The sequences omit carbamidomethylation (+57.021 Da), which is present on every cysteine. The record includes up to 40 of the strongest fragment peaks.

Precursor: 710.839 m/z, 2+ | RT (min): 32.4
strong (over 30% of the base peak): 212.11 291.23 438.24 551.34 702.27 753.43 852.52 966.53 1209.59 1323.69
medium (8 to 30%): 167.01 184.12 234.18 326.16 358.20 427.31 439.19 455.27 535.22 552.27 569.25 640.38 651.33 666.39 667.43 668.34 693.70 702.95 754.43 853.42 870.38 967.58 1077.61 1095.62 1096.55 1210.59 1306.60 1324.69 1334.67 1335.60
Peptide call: PNNENVSDLFGSK
Match confidence: confident, 99%
Next best: none
Mods: none
Chemical formula: C60H93N17O23
Explained intensity: 84%
Bond coverage: 11 of 12
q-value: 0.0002
Neutral mass: 1419.663 Da
Residues whose order the peaks leave open: S12-K13
What each peak is: y2 +SK at 234.18; y3 +G at 291.23; y4 +F at 438.24; y5 +L at 551.34; y6 +D at 666.39; y7 +S at 753.43; y8 +V at 852.52; y9 +N at 966.53; y10 +E at 1095.62; y11 +N at 1209.59; y12 +N at 1323.69; b2 +PN at 212.11; b3 +N at 326.16; b4 +E at 455.27; b5 +N at 569.25; b6 +V at 668.34; b8 +SD at 870.38; y10-H2O at 1077.61; y12-NH3 at 1306.60; b6-NH3 at 651.33; a2 at 184.12; a6 at 640.38; p-H2O++ at 702.27; y4 isotope at 439.19; y6 isotope at 667.43; y7 isotope at 754.43; y9 isotope at 967.58; y10 isotope at 1096.55; y11 isotope at 1210.59; y12 isotope at 1324.69

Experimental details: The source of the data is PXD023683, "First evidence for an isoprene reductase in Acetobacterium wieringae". The peptides result from digestion with trypsin. Recorded with HCD fragmentation (instrument: Orbitrap Fusion Lumos). Low-resolution MS/MS; allow 0.5 m/z on fragment masses.